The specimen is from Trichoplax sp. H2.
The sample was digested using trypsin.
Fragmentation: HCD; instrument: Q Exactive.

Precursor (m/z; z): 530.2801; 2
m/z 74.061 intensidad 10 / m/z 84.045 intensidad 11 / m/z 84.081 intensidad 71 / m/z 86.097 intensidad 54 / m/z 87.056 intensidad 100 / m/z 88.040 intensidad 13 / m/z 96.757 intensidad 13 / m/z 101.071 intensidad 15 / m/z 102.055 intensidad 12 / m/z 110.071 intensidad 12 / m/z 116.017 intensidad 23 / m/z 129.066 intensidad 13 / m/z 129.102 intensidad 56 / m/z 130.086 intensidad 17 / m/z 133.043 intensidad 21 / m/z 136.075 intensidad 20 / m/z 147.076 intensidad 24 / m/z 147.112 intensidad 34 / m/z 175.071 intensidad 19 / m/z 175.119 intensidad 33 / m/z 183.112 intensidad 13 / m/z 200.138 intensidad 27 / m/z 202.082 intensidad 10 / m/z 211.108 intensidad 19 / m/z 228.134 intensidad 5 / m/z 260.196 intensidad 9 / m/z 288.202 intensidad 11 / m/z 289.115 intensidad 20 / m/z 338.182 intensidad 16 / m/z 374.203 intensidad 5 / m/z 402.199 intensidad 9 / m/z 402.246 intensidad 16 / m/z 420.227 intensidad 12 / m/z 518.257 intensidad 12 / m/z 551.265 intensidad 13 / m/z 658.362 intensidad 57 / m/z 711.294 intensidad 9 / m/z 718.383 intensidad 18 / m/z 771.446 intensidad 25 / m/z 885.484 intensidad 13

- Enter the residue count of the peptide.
  9 residues.

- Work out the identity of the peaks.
  175.119 [y1 +R]; 288.202 [y2 +L]; 402.246 [y3 +N]; 658.362 [y5 +QQ]; 771.446 [y6 +L]; 885.484 [y7 +N]; 175.071 [b2 +SS]; 289.115 [b3 +N]; 402.199 [b4 +L]; 147.076 [a2]; 374.203 [a4]; 84.045 [imm(Q-NH3)]; 86.097 [imm(L/I)]; 87.056 [imm(N)]; 101.071 [imm(Q)]

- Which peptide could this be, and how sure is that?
  SSNLQQNLR, 0.99

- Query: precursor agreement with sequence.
  The computed m/z is 530.2807; the error is therefore -1.2 ppm.

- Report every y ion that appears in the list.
  y1, y2, y3, y5, y6 and y7.

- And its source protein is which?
  Aminoacyl-transfer RNA synthetases class-II family profile domain-containing protein (TRIADDRAFT_20832, B3RP59, Trichoplax adhaerens), residues 139 to 147.